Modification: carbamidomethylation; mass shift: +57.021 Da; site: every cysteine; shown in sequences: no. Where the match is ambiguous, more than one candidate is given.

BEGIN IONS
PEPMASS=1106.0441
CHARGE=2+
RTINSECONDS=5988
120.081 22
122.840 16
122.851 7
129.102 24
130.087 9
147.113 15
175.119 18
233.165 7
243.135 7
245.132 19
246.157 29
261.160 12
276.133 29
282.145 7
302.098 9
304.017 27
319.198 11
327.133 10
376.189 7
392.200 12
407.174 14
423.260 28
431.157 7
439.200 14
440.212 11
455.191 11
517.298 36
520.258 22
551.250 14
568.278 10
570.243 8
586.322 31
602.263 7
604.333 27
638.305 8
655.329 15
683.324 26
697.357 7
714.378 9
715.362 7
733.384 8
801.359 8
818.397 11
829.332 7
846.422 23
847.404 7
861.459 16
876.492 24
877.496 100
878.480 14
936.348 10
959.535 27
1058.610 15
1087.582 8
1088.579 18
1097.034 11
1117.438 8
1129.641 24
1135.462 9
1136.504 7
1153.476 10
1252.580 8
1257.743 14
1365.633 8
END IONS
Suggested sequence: EGDFFDNEKAVLIESPTTAK
Conf.: 0.99
Formula: C98H151N23O35
Backbone bonds with an ion: 10 of 19
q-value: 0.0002
Neutral mass: 2210.074 Da
Order taken from the database: E1-D3, F4-E8, I13-E14, P16-T17, T18-A19
Assignments: 120.081 -> imm. F, 129.102 -> y(1)-H2O, 130.087 -> y(1)-NH3, 147.113 -> y(1), 302.098 -> b(3), 319.198 -> y(3), 431.157 -> b(4)-H2O, 517.298 -> y(5), 586.322 -> y(6)-H2O, 604.333 -> y(6), 683.324 -> b(12)^2, 715.362 -> y(7)-H2O, 936.348 -> b(8)-H2O, 959.535 -> y(9), 1058.610 -> y(10), 1097.034 -> parent-H2O^2, 1129.641 -> y(11), 1135.462 -> b(10)-H2O, 1153.476 -> b(10), 1257.743 -> y(12), 1365.633 -> b(12)

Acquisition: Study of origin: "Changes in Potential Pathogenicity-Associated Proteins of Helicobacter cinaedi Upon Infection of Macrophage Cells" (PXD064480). This sample is of Helicobacter cinaedi CCUG 18818 = ATCC BAA-847 origin. Sample conditions: strain: ATCC BAA-847. Proteins were cut into peptides with trypsin. What were the spectra measured on? Q Exactive HF.